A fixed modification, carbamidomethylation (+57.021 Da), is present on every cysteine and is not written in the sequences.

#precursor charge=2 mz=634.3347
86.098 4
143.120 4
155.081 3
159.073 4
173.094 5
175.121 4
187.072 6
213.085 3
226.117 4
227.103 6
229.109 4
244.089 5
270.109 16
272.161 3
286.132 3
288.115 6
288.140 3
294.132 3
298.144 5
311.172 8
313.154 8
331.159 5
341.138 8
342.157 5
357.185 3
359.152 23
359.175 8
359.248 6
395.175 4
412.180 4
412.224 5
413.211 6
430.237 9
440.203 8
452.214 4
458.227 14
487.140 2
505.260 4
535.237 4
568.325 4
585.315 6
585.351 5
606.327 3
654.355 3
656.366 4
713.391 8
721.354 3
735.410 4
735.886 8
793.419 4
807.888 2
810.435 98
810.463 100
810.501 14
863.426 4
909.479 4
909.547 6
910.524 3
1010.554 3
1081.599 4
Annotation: 175.121 -> y1+, 656.366 -> y6+, 713.391 -> y7+, 810.435 -> y8+, 1081.599 -> y11+, 187.072 -> b2+, 288.115 -> b3+, 359.152 -> b4+, 458.227 -> b5+, 793.419 -> y8-NH3+, 270.109 -> b3-H2O+, 331.159 -> a4+, 226.117 -> internal-PGA, 272.161 -> internal-TAV, 452.214 -> internal-PGAPE, 86.098 -> Imm-L/I
Leading candidate: GETAVPGAPEALR, firm
Modifications: none
Precursor error: -1.6 ppm
Backbone bonds with an ion: 7 of 12
From protein: Glycerol-3-phosphate phosphatase (PGP, A6NDG6)
Location: 42-54
Taxon: Homo sapiens
Measured neutral mass: 1266.655 Da
Order not shown by the fragments: G1-E2, A8-L12

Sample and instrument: Biological source: Homo sapiens. Experimental condition: strain: 585A1 induced pluripotent stem cell line; material: cells. Proteins were cut into peptides with trypsin. MS instrument: TripleTOF 5600.